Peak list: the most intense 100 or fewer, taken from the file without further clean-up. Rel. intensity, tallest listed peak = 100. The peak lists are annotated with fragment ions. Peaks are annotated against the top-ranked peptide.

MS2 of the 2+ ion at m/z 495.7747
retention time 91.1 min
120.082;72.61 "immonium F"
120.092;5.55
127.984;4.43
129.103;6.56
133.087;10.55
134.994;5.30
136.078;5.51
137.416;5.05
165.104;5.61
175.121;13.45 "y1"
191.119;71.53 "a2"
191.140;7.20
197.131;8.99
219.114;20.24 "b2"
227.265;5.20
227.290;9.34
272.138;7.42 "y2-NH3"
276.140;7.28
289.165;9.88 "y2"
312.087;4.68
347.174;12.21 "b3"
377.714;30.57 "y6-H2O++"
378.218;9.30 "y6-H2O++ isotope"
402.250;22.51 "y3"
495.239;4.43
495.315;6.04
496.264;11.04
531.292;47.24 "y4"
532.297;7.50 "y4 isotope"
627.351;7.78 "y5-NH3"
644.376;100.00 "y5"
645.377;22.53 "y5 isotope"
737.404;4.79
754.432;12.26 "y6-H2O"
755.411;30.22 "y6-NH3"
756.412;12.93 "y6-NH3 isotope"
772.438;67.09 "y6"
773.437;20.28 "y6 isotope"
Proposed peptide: AFQLELNR
Confidence in the match: 0.99
Other candidates: none close
Cleavage: one end was not made by the enzyme

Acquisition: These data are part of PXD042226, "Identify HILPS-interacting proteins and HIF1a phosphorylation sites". The sample material stems from Homo sapiens. Sample conditions: material: RNA pull-down eluate; treatment: bait: biotinylated antisense HILPS RNA (control). Peptides were produced with trypsin as the protease. Acquired on Q Exactive with HCD.